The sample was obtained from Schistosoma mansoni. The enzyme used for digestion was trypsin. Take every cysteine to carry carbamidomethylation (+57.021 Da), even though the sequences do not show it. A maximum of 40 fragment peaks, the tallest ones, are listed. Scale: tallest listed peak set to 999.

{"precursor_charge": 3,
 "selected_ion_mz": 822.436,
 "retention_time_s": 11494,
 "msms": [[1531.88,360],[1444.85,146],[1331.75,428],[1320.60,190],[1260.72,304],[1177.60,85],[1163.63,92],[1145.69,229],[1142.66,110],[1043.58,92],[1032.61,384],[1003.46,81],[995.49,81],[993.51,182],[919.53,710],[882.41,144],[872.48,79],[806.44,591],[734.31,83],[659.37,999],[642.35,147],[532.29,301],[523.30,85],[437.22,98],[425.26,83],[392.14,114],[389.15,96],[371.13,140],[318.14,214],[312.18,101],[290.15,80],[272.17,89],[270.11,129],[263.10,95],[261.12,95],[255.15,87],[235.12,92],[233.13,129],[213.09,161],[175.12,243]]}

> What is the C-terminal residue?
Arginine, i.e. R.

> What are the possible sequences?
GPYFTGPDVSLADLILFPHLHR - 99%

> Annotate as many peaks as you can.
659.37: y5, 919.53: y7, 806.44: y6, 1331.75: y11, 1032.61: y8, 1531.88: y13, 1260.72: y10, 175.12: y1, 1145.69: y9, 318.14: b3, 1320.60: b13, 213.09: int PD, 642.35: y5-NH3, 1444.85: y12, 233.13: int PY-CO, 270.11: int GPD, 312.18: y2, 261.12: int PY, 425.26: y3, 290.15: a3

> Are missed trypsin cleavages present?
No missed cleavages.

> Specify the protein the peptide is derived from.
Glutathione transferase (G4M1D8), residues 148 to 169; it is shared, with other genes numbering 1.